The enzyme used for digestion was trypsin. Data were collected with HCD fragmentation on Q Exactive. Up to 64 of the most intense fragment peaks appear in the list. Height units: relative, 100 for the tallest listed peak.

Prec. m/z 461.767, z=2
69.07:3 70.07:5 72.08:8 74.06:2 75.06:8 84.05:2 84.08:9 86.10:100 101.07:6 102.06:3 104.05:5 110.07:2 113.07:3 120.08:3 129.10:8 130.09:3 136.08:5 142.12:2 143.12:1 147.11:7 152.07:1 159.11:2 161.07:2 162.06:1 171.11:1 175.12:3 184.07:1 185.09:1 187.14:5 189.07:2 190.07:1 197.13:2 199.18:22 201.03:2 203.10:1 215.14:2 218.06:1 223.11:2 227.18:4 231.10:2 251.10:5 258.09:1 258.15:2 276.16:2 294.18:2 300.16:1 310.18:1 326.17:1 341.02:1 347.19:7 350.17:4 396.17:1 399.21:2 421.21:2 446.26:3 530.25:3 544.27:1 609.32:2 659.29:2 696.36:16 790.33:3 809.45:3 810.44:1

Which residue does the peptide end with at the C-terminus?
K = lysine.

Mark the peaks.
y1 +K	147.11
y2 +E	276.16
y3 +A	347.19
y4 +V	446.26
y5 +Y	609.32
y6 +S	696.36
b2 +LL	227.18
y1-18	129.10
y1-17	130.09
y2-18	258.15
a2	199.18
internal VA-28	143.12
internal VA	171.11
internal SY-28	223.11
internal SY	251.10
internal VAE	300.16
internal SYV	350.17
internal SYVA	421.21
imm. V	72.08
imm. E-18	84.05
imm. K-17	84.08
imm. L/I	86.10
imm. E	102.06
imm. Y	136.08

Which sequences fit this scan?
LLSYVAEK
P(correct): 99%

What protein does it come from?
4-hydroxy-tetrahydrodipicolinate reductase (dapB, B0M934, Anaerostipes caccae), residues 71 to 78.